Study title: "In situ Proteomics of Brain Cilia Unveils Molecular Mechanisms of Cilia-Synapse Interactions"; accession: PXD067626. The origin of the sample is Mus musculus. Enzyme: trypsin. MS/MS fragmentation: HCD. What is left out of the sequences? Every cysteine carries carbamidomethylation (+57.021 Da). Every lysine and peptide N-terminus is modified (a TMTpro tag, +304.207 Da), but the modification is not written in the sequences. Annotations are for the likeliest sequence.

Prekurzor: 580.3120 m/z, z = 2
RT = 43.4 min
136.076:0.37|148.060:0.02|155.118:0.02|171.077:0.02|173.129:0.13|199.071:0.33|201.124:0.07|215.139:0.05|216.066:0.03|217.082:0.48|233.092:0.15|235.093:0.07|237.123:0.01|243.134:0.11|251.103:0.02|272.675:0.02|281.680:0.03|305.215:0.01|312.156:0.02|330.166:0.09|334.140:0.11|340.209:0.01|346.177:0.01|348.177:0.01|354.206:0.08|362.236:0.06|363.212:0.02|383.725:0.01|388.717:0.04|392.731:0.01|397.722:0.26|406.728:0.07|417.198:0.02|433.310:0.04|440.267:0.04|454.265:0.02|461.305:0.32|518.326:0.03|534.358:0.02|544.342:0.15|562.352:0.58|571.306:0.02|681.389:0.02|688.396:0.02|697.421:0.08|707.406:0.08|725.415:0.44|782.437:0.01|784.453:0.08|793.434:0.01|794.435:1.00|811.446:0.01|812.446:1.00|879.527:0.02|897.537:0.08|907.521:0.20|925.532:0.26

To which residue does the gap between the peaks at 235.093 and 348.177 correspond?
The distance between the peaks is 113.084, which fits the residue mass of leucine or isoleucine (L/I), 113.084.

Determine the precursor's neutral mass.
That works out to 1158.609 Da: (m/z − 1.00728) × 2.

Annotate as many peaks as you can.
235.093 (y2 +ES), 348.177 (y3 +L), 362.236 (b1 +G), 461.305 (b2 +V), 562.352 (b3 +T), 725.415 (b4 +Y), 812.446 (b5 +S), 925.532 (b6 +L), 217.082 (y2-H2O), 330.166 (y3-H2O), 417.198 (y4-H2O), 544.342 (b3-H2O), 707.406 (b4-H2O), 794.435 (b5-H2O), 907.521 (b6-H2O), 433.310 (a2), 534.358 (a3), 697.421 (a4), 784.453 (a5), 897.537 (a6), 571.306 (parent-H2O++), 173.129 (int VT-CO), 201.124 (int VT), 215.139 (int LE-CO), 233.092 (int YS-H2O), 243.134 (int LE), 251.103 (int YS), 136.076 (Y immonium), 305.215 (tag ion)

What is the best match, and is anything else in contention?
GVTYSLES
Match confidence: secure, 99%

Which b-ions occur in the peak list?
b1, b2, b3, b4, b5 and b6.